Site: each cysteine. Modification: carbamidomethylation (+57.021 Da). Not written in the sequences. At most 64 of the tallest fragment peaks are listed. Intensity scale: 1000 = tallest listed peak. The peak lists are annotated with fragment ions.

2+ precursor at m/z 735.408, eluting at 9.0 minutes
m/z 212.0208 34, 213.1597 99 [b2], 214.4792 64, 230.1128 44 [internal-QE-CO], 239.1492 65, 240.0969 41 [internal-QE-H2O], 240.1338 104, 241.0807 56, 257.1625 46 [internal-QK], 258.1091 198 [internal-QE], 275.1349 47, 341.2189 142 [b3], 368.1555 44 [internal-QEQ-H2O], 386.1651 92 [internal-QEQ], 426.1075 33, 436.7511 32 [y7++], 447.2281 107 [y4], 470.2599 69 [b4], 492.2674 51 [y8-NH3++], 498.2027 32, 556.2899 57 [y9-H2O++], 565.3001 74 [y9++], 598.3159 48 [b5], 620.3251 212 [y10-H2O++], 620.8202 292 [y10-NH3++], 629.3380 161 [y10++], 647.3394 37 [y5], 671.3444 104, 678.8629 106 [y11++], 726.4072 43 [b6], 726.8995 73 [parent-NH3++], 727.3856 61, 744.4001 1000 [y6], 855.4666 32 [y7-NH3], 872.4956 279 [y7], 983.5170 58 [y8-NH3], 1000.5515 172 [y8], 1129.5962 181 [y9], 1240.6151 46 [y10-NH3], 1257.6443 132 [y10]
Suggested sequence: LVQEQKPK(lac)GSQR, probability 75%

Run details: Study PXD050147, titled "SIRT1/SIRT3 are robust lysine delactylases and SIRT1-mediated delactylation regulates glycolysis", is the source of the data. The material is from Homo sapiens. Conditions of this sample: strain: HepG2; material: cells; health: hepatoblastoma; genotype: SIRT1 knockout; extract: lysine lactylation peptide enrichment (pan anti-Kla). The protein sample was treated with trypsin for digestion. Peptides were fragmented with HCD and the spectra were recorded on Q Exactive HF.